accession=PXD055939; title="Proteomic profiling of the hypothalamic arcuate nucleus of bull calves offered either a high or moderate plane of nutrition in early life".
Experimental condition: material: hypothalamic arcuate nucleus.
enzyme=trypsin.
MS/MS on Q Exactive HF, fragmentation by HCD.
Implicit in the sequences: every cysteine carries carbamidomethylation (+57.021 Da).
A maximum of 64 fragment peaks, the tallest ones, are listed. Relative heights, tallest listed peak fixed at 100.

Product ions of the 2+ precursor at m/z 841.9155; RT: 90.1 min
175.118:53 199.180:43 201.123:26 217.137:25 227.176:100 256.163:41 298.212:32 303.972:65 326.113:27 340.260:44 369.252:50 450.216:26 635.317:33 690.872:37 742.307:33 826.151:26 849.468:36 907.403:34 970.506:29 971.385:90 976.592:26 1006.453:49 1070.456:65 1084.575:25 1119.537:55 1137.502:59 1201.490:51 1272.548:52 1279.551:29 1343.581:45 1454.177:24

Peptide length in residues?
14 residues.

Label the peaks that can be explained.
y(1) 175.118
y(3) 450.216
y(5) 742.307
y(7) 971.385
y(8) 1070.456
y(9) 1201.490
y(10) 1272.548
y(11) 1343.581
b(2) 227.176
b(3) 340.260
y(8)-CH4SO 1006.453
y(9)-CH4SO 1137.502
a(2) 199.180
int LAA 256.163
int LLA 298.212
int LLAA 369.252

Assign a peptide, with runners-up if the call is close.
{"LLLAAMVNDYEQM[Oxidation]R": "99%"}

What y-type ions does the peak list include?
y1, y3, y5, y7, y8, y9, y10 and y11.

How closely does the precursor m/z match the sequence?
The m/z calculates to 841.9157, so the error is -0.2 ppm.

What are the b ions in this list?
b2 and b3.

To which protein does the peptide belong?
Calcitonin receptor-stimulating peptide 1 (CRSP1, Q75V95), residues 48 to 61.